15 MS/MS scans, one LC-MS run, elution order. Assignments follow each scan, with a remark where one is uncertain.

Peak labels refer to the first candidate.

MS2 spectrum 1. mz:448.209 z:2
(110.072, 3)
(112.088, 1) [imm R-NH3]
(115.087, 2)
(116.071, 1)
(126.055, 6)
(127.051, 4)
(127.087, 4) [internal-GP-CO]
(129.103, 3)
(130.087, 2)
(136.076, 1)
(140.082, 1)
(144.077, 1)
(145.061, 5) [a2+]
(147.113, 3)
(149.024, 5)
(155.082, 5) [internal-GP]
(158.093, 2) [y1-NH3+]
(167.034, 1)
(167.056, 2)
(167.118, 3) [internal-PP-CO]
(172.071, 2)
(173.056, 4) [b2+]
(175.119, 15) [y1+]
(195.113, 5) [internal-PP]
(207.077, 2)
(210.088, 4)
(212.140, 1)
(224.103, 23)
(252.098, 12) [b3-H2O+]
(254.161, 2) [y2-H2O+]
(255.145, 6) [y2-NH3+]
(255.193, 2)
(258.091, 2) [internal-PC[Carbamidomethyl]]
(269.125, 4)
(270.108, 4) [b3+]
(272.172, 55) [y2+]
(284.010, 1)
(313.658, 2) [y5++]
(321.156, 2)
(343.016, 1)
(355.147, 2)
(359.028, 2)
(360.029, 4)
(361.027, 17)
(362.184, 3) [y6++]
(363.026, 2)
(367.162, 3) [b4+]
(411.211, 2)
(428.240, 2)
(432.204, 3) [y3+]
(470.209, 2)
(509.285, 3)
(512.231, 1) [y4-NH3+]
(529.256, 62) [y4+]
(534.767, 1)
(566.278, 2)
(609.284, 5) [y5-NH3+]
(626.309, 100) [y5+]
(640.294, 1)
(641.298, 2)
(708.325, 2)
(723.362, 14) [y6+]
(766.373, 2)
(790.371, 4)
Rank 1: N[Deamidated]GPPPC[Carbamidomethyl]PR - 99%
Elemental formula: C37H58N12O12S

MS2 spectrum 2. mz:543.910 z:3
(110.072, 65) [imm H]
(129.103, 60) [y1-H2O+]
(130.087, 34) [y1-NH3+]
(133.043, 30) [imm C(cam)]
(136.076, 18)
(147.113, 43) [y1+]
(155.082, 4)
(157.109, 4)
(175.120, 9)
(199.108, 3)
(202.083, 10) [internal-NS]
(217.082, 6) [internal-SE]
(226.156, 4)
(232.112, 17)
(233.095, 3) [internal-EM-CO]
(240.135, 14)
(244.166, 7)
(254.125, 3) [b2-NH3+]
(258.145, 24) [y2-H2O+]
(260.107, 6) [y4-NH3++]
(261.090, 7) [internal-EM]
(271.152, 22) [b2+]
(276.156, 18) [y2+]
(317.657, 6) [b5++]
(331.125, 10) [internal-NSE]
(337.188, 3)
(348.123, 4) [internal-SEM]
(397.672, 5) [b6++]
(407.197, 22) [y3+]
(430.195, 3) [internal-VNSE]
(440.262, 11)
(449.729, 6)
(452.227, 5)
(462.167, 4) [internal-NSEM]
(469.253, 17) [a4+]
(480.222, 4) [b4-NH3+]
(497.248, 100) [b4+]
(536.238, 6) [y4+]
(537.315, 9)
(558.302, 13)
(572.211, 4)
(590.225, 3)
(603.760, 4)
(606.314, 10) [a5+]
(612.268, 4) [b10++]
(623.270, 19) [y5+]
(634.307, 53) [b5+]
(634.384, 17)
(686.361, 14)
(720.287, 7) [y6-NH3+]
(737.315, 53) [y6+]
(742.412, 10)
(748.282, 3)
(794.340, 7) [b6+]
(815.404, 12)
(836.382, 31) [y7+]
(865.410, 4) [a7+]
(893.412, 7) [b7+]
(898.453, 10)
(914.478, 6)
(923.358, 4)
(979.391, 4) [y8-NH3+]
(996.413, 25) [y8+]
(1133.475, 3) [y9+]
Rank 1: RNPEHC[Carbamidomethyl]VNSEMEK - 99%
Elemental formula: C64H104N22O24S2

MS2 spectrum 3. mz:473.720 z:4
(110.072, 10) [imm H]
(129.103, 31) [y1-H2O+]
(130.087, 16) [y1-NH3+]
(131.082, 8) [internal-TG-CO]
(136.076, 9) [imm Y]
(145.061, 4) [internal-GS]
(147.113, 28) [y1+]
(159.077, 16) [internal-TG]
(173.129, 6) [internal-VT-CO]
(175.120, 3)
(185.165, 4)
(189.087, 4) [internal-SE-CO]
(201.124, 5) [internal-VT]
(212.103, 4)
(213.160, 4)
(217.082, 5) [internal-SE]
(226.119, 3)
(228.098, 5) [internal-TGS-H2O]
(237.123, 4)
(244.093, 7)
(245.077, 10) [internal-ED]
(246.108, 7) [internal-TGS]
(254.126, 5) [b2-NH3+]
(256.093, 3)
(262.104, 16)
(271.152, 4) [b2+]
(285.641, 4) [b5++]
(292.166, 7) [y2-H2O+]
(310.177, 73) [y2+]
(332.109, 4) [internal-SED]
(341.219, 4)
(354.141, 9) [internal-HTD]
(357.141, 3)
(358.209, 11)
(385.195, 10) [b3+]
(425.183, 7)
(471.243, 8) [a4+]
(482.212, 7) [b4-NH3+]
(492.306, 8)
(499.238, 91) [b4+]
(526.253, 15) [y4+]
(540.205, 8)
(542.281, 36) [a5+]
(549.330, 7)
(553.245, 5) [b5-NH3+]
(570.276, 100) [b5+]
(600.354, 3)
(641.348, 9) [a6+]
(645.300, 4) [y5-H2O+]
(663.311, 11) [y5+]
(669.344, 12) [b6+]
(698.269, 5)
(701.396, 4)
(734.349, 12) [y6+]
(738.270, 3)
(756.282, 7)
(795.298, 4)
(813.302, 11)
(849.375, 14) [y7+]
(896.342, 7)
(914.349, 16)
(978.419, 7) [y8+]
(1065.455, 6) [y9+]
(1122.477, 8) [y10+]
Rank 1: NRNNAVTGSEDAHTDYK - 99%
Elemental formula: C76H118N26O31
Probable co-eluting peptide: VRVHGPGIQSGTTNKPNK, charge 4, m/z 473.26; its peaks: 358.209: y3+, 492.306: b4+, 549.330: b5+, 701.396: y6+

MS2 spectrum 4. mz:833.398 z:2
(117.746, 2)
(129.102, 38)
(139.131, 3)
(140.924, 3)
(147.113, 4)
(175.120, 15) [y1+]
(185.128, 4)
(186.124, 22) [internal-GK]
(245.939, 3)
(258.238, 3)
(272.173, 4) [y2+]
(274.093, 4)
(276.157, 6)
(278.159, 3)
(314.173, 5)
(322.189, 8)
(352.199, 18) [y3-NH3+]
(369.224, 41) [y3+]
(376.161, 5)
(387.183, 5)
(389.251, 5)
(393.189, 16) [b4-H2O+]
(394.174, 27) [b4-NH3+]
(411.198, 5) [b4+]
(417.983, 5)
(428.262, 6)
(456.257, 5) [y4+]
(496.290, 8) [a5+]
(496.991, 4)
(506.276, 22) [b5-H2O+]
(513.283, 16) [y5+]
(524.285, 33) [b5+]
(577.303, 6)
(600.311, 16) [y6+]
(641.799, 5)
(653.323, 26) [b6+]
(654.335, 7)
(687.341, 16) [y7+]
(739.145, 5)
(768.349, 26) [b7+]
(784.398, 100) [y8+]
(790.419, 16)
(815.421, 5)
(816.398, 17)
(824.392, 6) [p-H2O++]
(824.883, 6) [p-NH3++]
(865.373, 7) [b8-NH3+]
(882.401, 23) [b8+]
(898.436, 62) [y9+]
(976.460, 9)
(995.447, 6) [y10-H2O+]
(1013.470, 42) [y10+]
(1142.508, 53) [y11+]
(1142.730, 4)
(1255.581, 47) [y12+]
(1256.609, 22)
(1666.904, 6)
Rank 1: [Gln->pyro-Glu]-QNGKLEDNPSSGSPPR - 99%
Elemental formula: C68H108N22O27

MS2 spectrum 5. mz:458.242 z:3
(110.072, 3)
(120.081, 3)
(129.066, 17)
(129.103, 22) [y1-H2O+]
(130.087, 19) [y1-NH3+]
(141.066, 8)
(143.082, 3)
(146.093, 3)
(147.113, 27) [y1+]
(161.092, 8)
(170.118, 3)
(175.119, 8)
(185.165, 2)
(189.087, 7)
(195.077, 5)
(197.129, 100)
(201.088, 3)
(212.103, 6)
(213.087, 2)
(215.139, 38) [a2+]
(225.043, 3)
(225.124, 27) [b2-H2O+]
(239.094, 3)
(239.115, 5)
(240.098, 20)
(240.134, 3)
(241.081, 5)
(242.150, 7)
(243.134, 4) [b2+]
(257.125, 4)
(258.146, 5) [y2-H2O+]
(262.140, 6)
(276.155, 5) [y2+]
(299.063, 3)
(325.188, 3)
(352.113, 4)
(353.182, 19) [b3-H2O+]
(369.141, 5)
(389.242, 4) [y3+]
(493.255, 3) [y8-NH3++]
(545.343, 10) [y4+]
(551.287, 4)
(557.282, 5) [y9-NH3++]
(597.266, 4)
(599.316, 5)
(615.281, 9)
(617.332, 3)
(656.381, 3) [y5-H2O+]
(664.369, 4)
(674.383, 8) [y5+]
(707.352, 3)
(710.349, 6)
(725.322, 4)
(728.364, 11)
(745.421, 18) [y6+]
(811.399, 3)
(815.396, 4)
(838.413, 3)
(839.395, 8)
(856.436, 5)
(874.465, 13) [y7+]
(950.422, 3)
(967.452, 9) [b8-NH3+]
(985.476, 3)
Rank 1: ELQQEAERLEK - 99%
Elemental formula: C57H97N17O22

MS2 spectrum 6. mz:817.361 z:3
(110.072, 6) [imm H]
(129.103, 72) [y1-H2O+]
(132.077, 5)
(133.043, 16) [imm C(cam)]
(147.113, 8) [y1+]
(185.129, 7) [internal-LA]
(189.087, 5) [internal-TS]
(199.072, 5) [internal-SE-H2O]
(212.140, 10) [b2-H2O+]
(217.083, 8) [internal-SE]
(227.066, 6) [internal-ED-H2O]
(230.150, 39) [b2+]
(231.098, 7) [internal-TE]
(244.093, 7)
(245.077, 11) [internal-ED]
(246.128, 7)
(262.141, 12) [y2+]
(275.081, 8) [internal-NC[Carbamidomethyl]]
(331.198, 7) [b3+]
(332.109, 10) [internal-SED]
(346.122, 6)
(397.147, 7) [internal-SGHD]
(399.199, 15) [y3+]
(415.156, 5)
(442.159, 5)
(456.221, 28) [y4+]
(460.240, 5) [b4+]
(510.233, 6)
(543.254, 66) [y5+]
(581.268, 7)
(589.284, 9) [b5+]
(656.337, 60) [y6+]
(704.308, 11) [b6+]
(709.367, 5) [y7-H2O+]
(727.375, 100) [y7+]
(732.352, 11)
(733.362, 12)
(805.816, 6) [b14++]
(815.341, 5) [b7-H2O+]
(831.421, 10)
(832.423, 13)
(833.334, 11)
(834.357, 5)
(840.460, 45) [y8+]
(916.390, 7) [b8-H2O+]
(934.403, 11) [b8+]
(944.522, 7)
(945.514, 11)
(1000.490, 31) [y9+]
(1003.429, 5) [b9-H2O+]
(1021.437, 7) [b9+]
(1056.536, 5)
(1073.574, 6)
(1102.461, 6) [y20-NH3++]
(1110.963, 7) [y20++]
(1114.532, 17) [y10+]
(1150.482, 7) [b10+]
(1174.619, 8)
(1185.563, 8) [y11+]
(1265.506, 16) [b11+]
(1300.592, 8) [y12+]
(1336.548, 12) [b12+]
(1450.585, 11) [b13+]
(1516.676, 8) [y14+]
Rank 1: TKTEEDETSEDANC[Carbamidomethyl]LALSGHDK - 99%
Elemental formula: C97H156N28O44S

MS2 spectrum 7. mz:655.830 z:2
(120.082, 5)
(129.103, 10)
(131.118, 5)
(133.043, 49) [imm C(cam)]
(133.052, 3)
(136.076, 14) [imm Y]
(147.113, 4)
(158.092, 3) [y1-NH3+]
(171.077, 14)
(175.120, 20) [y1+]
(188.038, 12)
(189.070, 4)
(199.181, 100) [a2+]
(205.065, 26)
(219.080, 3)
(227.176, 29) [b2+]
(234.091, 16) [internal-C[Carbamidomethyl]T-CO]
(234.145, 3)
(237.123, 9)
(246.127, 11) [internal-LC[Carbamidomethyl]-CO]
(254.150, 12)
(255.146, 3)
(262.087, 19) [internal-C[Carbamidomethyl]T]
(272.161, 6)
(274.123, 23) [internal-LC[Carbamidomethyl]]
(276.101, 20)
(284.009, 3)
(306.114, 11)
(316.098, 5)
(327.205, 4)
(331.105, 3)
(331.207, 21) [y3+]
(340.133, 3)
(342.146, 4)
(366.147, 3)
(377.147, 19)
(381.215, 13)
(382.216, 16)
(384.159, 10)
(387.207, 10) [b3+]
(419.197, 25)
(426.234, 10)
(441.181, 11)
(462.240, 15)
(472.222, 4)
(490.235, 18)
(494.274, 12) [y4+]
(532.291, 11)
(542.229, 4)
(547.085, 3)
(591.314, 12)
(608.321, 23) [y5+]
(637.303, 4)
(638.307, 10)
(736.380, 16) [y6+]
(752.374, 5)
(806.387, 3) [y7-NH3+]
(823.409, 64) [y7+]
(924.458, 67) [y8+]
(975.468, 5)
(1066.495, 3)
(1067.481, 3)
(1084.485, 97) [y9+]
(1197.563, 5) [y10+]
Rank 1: LLC[Carbamidomethyl]TSQNYGVR - 99%
Elemental formula: C55H91N17O18S

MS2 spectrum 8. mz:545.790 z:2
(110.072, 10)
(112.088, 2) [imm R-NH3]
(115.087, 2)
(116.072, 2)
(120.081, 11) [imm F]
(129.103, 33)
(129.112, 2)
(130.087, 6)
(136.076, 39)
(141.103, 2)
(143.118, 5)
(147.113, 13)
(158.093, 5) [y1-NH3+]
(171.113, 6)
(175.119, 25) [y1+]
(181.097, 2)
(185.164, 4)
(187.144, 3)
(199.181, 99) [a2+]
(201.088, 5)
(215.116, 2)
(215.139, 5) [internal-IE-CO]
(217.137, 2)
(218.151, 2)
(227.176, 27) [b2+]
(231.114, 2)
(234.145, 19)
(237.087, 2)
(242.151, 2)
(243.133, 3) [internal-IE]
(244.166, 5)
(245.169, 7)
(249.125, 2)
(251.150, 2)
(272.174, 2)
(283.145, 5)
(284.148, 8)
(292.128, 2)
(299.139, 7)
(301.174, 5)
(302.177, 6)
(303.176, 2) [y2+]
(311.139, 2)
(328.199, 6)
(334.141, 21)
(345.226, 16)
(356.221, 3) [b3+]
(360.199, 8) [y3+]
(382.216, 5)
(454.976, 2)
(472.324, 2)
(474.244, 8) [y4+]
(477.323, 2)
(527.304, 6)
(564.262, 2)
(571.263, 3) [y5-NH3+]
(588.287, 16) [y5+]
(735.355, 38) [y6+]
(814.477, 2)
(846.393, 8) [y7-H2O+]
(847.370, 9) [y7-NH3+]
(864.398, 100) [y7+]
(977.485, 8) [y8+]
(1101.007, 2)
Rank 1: LIEFNNGQR - 90%
Elemental formula: C47H75N15O15

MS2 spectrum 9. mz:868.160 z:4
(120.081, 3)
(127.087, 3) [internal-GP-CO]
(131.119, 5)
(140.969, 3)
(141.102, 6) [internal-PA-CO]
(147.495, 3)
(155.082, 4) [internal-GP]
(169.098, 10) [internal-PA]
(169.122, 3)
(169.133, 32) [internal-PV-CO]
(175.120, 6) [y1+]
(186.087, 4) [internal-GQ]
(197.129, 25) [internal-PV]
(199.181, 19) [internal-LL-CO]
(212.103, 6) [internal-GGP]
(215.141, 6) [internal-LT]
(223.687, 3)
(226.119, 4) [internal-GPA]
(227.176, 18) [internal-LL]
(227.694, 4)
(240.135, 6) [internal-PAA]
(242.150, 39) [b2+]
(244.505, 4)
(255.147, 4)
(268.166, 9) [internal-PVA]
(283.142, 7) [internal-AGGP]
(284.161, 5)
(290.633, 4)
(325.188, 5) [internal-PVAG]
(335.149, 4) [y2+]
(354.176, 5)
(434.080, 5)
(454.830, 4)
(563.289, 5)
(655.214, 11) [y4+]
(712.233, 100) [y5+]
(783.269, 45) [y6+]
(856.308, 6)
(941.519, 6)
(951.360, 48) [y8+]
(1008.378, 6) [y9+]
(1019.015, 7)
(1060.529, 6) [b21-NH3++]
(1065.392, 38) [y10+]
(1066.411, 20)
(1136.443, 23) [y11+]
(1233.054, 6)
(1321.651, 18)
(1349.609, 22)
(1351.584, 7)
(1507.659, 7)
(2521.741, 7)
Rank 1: LQLGTSQEGQGQTASHGELLTPVAGGPAAGC[Carbamidomethyl]C[Carbamidomethyl]C[Carbamidomethyl]R as its M+1 isotope - 90%
Elemental formula: C140H230N46O51S3

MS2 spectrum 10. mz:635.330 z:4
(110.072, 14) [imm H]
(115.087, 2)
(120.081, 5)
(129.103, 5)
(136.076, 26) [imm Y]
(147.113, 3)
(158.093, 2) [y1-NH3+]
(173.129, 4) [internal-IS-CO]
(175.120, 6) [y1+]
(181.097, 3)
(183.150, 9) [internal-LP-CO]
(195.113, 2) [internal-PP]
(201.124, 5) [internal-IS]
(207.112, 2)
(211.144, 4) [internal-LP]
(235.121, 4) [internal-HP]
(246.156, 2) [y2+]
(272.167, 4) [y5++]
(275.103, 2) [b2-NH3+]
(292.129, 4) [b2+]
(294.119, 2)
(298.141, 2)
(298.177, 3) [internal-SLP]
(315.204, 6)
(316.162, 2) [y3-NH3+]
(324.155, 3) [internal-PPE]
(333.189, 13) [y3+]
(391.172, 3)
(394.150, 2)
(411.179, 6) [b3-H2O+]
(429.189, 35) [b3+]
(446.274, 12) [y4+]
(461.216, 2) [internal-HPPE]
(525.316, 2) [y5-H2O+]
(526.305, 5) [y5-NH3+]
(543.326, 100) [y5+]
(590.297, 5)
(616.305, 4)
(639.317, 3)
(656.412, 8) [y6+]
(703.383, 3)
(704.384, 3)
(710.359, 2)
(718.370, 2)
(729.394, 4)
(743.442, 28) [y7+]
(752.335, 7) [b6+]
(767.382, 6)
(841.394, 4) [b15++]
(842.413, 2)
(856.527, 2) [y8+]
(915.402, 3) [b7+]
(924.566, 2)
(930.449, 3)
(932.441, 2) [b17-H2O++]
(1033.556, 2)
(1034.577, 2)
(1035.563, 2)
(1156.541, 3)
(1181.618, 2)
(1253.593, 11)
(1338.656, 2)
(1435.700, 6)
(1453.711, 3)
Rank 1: YQHPPEYGAARPAQDISLPLSAR as its M+1 isotope - 90%
Elemental formula: C113H173N33O34

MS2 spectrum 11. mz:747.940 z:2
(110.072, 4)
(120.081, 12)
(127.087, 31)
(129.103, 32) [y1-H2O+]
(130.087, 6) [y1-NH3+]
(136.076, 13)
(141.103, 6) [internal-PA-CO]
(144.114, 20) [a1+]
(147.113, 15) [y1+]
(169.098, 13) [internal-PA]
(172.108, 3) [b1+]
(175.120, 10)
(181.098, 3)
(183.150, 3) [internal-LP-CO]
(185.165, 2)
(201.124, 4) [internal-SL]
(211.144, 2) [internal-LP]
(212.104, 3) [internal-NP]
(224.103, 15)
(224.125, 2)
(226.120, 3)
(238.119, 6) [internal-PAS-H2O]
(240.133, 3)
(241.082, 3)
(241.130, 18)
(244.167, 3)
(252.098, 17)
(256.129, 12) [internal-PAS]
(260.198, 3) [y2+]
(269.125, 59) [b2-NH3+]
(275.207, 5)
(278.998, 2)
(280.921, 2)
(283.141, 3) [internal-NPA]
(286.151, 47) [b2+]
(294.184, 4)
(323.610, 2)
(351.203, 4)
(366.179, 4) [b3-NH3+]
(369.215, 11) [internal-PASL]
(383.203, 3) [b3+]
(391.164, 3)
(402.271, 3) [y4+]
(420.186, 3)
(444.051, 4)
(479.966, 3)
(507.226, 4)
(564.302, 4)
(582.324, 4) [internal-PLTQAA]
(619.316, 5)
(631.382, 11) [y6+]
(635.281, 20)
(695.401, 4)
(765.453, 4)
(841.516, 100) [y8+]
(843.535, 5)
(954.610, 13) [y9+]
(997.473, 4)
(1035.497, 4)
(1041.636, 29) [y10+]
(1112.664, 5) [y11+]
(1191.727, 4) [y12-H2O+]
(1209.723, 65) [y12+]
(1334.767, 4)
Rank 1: [Carbamyl]-KNPASLPLTQAALK - 60%; else K[Carbamyl]NPASLPLTQAALK - 40%

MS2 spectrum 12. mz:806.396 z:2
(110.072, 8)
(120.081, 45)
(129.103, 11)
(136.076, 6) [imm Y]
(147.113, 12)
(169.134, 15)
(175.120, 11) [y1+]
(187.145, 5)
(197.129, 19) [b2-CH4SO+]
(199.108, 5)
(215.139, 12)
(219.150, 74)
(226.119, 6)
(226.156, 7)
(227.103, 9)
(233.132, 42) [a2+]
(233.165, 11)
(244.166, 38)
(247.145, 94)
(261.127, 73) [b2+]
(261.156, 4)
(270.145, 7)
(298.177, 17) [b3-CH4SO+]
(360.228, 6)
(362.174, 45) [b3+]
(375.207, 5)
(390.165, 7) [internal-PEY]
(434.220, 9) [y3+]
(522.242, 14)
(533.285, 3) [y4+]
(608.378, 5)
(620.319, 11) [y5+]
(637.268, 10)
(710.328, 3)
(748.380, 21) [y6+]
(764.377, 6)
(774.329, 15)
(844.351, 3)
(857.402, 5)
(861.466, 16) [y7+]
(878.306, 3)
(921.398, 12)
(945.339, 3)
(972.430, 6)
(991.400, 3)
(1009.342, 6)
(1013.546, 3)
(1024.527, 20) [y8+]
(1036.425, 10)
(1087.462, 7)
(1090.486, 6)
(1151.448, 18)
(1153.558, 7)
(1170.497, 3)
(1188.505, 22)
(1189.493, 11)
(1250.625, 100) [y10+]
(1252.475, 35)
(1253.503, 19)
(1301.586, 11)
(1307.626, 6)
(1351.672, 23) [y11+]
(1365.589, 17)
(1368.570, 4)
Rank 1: M[Oxidation]ITPEYLQSVC[Carbamidomethyl]VR - 99%
Elemental formula: C69H114N18O22S2

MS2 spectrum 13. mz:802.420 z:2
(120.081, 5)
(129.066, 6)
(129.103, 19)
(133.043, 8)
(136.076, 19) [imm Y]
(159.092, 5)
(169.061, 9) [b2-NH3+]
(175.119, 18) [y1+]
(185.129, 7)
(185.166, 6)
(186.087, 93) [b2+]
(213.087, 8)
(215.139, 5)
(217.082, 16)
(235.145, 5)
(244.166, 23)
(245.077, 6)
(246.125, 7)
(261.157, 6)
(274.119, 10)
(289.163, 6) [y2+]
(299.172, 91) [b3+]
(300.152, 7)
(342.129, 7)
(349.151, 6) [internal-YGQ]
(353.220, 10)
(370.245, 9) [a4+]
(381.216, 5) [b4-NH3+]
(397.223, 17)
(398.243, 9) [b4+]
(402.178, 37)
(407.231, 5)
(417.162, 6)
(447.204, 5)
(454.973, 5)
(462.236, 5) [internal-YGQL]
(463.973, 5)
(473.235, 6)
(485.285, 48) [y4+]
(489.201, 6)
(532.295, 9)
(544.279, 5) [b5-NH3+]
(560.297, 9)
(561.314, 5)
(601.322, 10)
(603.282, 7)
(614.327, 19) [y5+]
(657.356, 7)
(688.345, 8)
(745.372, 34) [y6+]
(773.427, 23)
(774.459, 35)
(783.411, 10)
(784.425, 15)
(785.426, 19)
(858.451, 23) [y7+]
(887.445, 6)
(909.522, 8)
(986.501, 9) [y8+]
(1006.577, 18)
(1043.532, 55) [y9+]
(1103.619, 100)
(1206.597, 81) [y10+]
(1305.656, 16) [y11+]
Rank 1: GQLVYGQLMEPVNR - 99%
Elemental formula: C70H114N20O21S

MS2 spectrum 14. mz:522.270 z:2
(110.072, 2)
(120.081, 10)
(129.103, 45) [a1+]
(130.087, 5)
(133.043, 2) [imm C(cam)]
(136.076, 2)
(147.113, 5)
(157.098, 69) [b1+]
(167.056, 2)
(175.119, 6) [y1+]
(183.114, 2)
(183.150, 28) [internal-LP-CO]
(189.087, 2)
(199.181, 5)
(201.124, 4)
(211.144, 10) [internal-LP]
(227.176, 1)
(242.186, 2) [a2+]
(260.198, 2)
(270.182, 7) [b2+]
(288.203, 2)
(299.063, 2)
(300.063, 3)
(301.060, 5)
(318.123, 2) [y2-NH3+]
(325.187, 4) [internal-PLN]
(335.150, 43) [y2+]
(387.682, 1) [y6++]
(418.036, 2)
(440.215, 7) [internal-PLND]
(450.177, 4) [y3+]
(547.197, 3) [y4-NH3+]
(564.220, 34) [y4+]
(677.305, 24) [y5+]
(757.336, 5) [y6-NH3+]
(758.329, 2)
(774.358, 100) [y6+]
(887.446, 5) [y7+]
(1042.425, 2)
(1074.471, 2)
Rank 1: [Carbamyl]-LLPLNDC[Carbamidomethyl]R - 99%
Elemental formula: C43H74N14O14S

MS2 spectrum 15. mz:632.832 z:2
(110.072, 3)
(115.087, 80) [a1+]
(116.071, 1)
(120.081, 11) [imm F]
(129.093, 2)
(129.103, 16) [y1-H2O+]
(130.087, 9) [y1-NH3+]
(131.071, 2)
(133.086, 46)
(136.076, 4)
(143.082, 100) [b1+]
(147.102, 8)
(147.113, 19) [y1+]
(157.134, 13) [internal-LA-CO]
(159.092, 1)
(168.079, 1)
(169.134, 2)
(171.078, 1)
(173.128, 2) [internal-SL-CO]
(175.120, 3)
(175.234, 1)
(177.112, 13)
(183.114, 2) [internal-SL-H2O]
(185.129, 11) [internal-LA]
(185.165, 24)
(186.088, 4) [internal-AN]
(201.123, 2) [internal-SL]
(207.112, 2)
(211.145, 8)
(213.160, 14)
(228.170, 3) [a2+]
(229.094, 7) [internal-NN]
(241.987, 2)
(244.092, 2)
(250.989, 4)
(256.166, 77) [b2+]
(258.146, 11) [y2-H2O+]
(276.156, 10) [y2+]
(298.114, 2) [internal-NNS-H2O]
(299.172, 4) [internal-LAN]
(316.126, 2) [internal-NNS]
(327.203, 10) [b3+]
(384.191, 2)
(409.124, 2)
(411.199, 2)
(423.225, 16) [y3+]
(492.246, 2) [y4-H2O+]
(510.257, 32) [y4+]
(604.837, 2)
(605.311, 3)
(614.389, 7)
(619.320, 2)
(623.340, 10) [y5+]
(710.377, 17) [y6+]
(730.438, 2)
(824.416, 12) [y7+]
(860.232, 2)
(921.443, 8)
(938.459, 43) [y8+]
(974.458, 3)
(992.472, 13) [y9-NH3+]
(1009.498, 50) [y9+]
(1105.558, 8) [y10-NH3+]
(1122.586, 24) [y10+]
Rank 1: [Carbamyl]-VLANNSLSFEK - 99%
Elemental formula: C55H89N15O19

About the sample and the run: The analysed material came from Homo sapiens. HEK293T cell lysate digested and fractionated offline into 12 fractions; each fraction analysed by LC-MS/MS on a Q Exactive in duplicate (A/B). Recorded for this sample: strain: HEK293T; material: cells; method: Q Exactive, data-dependent MS/MS. The protease used was trypsin. Fragmentation | HCD.